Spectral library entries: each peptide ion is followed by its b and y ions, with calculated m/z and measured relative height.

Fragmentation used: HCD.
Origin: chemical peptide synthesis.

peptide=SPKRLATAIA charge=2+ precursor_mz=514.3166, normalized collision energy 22
185.092 7 b2
203.139 48 y2
274.176 9 y3
375.224 13 y4
377.732 23 b7++
413.251 166 b8++
422.274 60 y8++
469.288 11 b4
469.793 999 b9++
470.801 14 y9++
582.372 6 b5
653.409 25 b6
715.446 7 y7
754.457 14 b7
825.494 66 b8
843.541 8 y8
938.578 7 b9

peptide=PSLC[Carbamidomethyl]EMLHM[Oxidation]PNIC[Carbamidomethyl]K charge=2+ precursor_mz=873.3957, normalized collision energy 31
147.113 143 y1
185.092 258 b2
298.176 145 b3
307.143 962 y2
420.228 146 y3
458.207 112 b4
458.212 112 y7++
534.270 85 y4
587.249 190 b5
631.323 999 y5
663.786 253 b11++
718.290 184 b6
720.328 182 b12++
724.811 155 y11++
778.359 232 y6
781.353 201 y12++
800.343 45 b13++
824.869 202 y13++
831.374 131 b7
915.418 297 y7
968.433 318 b8
1028.502 136 y8
1115.468 321 b9
1159.542 143 y9
1288.585 145 y10
1439.648 106 b12
1448.615 119 y11

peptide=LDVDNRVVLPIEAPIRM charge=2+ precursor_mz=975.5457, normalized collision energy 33
229.118 14 b2
306.159 12 y2
328.187 8 b3
516.296 44 y4
587.333 258 y5
617.861 8 b11++
697.421 14 y12++
713.358 54 b6
716.376 10 y6
754.443 999 y13++
811.956 26 y14++
812.426 26 b7
829.460 11 y7
861.490 956 y15++
901.020 87 b16++
911.495 50 b8
919.004 10 y16++
926.513 179 y8
1024.579 84 b9
1039.597 91 y9
1138.665 86 y10
1234.715 18 b11
1237.734 85 y11
1363.758 139 b12
1434.795 45 b13

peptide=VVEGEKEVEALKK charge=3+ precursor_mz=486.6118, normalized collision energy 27
147.113 32 y1
199.144 182 b2
230.168 6 y4++
275.208 17 y2
294.689 3 y5++
328.187 17 b3
344.224 10 y6++
386.198 8 b7++
388.292 9 y3
459.329 26 y4
472.792 15 y8++
537.314 13 y9++
565.824 183 y10++
588.372 34 y5
592.314 90 b11++
630.346 999 y11++
679.880 330 y12++
687.440 17 y6
771.388 22 b7
816.483 15 y7
870.457 5 b8
944.578 5 y8